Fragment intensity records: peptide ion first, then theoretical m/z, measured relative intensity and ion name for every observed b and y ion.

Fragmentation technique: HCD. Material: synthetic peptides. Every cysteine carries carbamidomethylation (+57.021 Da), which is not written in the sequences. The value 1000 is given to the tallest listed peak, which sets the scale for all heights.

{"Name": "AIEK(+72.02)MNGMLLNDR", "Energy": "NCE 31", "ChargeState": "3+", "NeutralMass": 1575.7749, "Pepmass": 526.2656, "peakList": [[175.119, 547, "y1"], [185.128, 187, "b2"], [259.140, 119, "y4 2+"], [290.146, 96, "y2"], [314.171, 58, "b3"], [315.682, 41, "y5 2+"], [323.167, 11, "b5 2+"], [404.189, 654, "y3"], [408.700, 61, "b7 2+"], [474.220, 13, "b8 2+"], [514.287, 109, "b4"], [517.273, 1000, "y4"], [530.762, 41, "b9 2+"], [630.357, 963, "y5"], [761.397, 48, "y6"], [816.392, 320, "b7"], [818.419, 172, "y7"], [932.462, 110, "y8"], [947.432, 150, "b8"], [1060.517, 5, "b9"], [1063.502, 12, "y9"]]}

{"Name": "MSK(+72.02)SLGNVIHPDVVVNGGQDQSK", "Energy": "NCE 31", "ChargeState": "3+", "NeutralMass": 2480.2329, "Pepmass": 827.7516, "peakList": [[147.113, 282, "y1"], [219.080, 207, "b2"], [234.145, 78, "y2"], [303.148, 48, "y5 2+"], [362.203, 326, "y3"], [417.191, 10, "y8 2+"], [419.196, 268, "b3"], [477.230, 36, "y4"], [506.228, 146, "b4"], [516.259, 19, "y10 2+"], [619.312, 20, "b5"], [662.310, 31, "y6"], [719.332, 128, "y7"], [740.363, 360, "y14 2+"], [833.375, 91, "y8"], [846.439, 103, "y16 2+"], [889.445, 42, "b8"], [931.971, 654, "y18 2+"], [932.443, 198, "y9"], [988.513, 162, "y19 2+"], [1002.529, 38, "b9"], [1031.512, 302, "y10"], [1032.029, 1000, "y20 2+"], [1124.555, 74, "b21 2+"], [1130.580, 108, "y11"], [1132.088, 81, "y21 2+"], [1139.588, 88, "b10"], [1175.604, 111, "y22 2+"], [1342.660, 549, "y13"], [1450.736, 50, "b13"], [1479.719, 14, "y14"]]}

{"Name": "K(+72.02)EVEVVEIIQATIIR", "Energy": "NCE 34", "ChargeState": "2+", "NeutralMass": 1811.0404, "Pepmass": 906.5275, "peakList": [[175.119, 264, "y1"], [288.203, 70, "y2"], [330.166, 857, "b2"], [401.287, 79, "y3"], [429.234, 727, "b3"], [502.335, 89, "y4"], [558.277, 292, "b4"], [573.372, 163, "y5"], [657.345, 136, "b5"], [701.430, 278, "y6"], [756.414, 39, "b6"], [814.515, 438, "y7"], [885.456, 28, "b7"], [927.599, 412, "y8"], [998.540, 16, "b8"], [1056.641, 769, "y9"], [1155.710, 1000, "y10"], [1254.778, 506, "y11"], [1383.821, 474, "y12"], [1482.889, 411, "y13"], [1611.932, 64, "y14"]]}

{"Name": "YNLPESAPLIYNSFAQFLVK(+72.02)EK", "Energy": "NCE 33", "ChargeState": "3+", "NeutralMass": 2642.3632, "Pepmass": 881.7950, "peakList": [[147.113, 135, "y1"], [276.155, 71, "y2"], [278.114, 1000, "b2"], [391.198, 167, "b3"], [476.271, 485, "y3"], [575.340, 293, "y4"], [688.424, 228, "y5"], [775.362, 204, "b7"], [835.492, 243, "y6"], [963.551, 196, "y7"], [985.499, 89, "b9"], [1034.588, 288, "y8"], [1098.583, 84, "b10"], [1181.656, 172, "y9"], [1268.688, 99, "y10"], [1382.731, 124, "y11"], [1545.795, 64, "y12"]]}

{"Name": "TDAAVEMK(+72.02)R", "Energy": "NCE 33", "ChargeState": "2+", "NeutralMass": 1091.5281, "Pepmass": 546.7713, "peakList": [[175.119, 349, "y1"], [217.082, 807, "b2"], [288.119, 676, "b3"], [359.156, 244, "b4"], [367.697, 40, "y5 2+"], [375.235, 87, "y2"], [458.225, 32, "b5"], [506.276, 360, "y3"], [587.267, 8, "b6"], [635.318, 1000, "y4"], [734.387, 976, "y5"], [805.424, 595, "y6"], [876.461, 651, "y7"], [991.488, 114, "y8"]]}

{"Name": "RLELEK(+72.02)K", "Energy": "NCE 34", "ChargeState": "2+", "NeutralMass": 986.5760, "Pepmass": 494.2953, "peakList": [[147.113, 419, "y1"], [270.192, 36, "b2"], [347.229, 586, "y2"], [399.235, 159, "b3"], [476.271, 43, "y3"], [512.319, 133, "b4"], [589.356, 34, "y4"], [641.362, 1000, "b5"], [718.398, 49, "y5"], [831.482, 33, "y6"], [841.478, 391, "b6"]]}